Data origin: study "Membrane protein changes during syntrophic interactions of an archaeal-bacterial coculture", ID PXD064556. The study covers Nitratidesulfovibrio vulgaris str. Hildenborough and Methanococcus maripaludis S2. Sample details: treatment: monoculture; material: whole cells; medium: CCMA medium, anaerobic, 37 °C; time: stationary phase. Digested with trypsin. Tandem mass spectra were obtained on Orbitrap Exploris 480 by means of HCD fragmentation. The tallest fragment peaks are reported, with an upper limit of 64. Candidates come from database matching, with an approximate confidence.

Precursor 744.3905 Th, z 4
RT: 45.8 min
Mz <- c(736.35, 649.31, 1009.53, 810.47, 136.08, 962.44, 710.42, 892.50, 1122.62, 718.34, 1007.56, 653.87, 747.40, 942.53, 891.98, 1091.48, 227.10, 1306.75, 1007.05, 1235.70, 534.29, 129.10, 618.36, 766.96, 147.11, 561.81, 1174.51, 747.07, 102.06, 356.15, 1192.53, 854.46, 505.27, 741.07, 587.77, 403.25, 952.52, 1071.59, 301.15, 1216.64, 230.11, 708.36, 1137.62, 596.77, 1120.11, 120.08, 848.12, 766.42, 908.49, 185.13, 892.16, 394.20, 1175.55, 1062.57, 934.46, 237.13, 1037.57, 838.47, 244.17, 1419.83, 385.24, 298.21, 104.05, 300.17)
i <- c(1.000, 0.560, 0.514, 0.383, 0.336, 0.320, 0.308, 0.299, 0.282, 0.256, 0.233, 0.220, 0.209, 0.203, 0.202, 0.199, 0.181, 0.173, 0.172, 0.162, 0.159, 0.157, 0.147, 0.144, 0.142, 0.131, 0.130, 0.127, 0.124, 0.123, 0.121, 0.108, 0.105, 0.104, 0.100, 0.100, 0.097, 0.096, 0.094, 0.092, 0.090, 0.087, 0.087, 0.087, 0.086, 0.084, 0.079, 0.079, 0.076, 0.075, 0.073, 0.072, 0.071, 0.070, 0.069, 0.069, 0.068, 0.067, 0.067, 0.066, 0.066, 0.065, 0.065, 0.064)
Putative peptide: RVFMDSPEETYSLLALIGNTEKYAVK
Estimated confidence: 99%
Mods: none; Precursor mass error: +5.8 ppm; Bonds covered: 17 of 25; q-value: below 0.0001; Taxon: Methanococcus maripaludis
Identified fragments: 102.06 imm E, 104.05 imm M, 120.08 b2-NH3++, 129.10 y1-H2O, 136.08 imm Y, 147.11 y1, 185.13 internal-LA, 227.10 internal-PE, 298.21 internal-LLA, 356.15 internal-PEE, 385.24 internal-SLLA, 403.25 b3, 505.27 y9++, 534.29 b4, 561.81 y10++, 587.77 b10-H2O++, 596.77 b10++, 618.36 y11++, 649.31 b5, 653.87 y12++, 708.36 a6, 710.42 y13++, 718.34 b6-H2O, 736.35 b6, 747.07 y20+++, 747.40 y20+++ iso1, 766.96 y14++, 810.47 y15++, 838.47 y7, 942.53 y17++, 952.52 y8, 962.44 b8, 1007.05 y18++, 1007.56 y18++ iso1, 1009.53 y9, 1062.57 y19-H2O++, 1091.48 b9, 1120.11 y20++, 1122.62 y10, 1174.51 b10-H2O, 1192.53 b10, 1235.70 y11, 1306.75 y12, 1419.83 y13